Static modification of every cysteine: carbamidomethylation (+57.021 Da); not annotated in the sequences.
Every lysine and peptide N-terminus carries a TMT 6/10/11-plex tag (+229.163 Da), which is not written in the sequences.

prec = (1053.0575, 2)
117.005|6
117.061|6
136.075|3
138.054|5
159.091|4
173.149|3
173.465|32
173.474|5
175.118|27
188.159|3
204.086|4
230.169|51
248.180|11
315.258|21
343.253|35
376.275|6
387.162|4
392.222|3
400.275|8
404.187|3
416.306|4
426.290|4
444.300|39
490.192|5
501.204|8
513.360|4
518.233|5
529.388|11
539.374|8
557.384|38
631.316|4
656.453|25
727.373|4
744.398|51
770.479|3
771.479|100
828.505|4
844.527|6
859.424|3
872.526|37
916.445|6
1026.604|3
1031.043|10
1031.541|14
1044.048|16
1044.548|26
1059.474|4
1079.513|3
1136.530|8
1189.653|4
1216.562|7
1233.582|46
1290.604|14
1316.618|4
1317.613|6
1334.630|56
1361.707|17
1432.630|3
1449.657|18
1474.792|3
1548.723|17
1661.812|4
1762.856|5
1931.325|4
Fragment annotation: 175.118 -> y(1), 404.187 -> y(3), 518.233 -> y(4), 631.316 -> y(5), 744.398 -> y(6), 859.424 -> y(7), 916.445 -> y(8), 1079.513 -> y(9), 1136.530 -> y(10), 1233.582 -> y(11), 1334.630 -> y(12), 1449.657 -> y(13), 1548.723 -> y(14), 1661.812 -> y(15), 1762.856 -> y(16), 343.253 -> b(1), 444.300 -> b(2), 557.384 -> b(3), 656.453 -> b(4), 771.479 -> b(5), 872.526 -> b(6), 1026.604 -> b(8), 1189.653 -> b(9), 1361.707 -> b(11), 1474.792 -> b(12), 387.162 -> y(3)-NH3, 501.204 -> y(4)-NH3, 727.373 -> y(6)-NH3, 1216.562 -> y(11)-NH3, 1316.618 -> y(12)-H2O, 1317.613 -> y(12)-NH3, 1432.630 -> y(13)-NH3, 426.290 -> b(2)-H2O, 539.374 -> b(3)-H2O, 315.258 -> a(1), 416.306 -> a(2), 529.388 -> a(3), 844.527 -> a(6), 1044.048 -> parent-H2O++, 1044.548 -> parent-NH3++, 490.192 -> int PGYGD, 136.075 -> immonium Y, 230.169 -> intact tag
Candidate: LTIVDTPGYGDLINNDR
Reliability: very high
Elemental formula: C89[13C]4H150N23[15N]O31; Matched intensity: 83%; Bond coverage: 15 of 16; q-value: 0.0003; Protein: Putative GTP binding protein (CTHT_0001700, G0RZ49); Protein positions: 94-110; Residues whose order the peaks leave open: N15-D16

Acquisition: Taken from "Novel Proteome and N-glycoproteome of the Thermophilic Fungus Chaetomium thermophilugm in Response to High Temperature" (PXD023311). Species sampled: Thermochaetoides thermophila. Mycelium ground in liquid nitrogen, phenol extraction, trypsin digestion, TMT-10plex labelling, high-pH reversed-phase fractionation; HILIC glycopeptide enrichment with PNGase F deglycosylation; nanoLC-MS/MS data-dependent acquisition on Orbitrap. The sample: strain: CGMCC 3.17990; material: mycelium; medium: CCM medium; time: 3 days growth; temperature: 30, 50 and 55 °C mixed in one TMT set; fraction: 11. Protease used: trypsin. Run on Q Exactive Plus, fragmented with HCD.